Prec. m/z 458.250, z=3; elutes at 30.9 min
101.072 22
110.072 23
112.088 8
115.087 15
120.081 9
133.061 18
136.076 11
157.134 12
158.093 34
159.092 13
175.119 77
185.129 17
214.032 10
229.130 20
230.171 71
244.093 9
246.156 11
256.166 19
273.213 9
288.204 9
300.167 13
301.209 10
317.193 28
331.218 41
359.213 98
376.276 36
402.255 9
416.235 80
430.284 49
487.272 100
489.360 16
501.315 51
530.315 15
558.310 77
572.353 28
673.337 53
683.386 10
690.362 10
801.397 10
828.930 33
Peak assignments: 487.27 b3+; 416.24 b2+; 175.12 y1+; 558.31 b4+; 230.17 cleaved tag; 673.34 b5+; 501.32 y5+; 158.09 y1-NH3+; 317.19 y3+; 572.35 y6+; 101.07 immonium Q; 229.13 y2-NH3+; 256.17 internal AAL; 185.13 internal AL; 530.32 a4+; 300.17 y3-NH3+; 157.13 internal AL-CO; 246.16 y2+; 683.39 y7-NH3+; 801.40 b6+; 301.21 b1+; 244.09 internal DQ; 273.21 a1+; 112.09 immonium R-NH3
Best candidate: [+229.1629]-ADAADQAALAAR (highly likely)
PTMs: a TMT 6/10/11-plex tag on the N-terminus
Elemental formula: C54[13C]4H98N17[15N]O20
Monoisotopic mass: 1371.7309 Da
Explained intensity: 66%
Bonds covered: 10 of 11
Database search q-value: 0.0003
Protein: Junctophilin-1 (Jph1, Q9ET80)
Residues: 388-399
Organism: Mus musculus
Measured neutral mass: 1371.728 Da
Order taken from the database: A8-L9

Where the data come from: The sample is from Mus musculus. Experimental condition: material: skeletal muscle. The sample was digested using trypsin. Recorded on Q Exactive HF.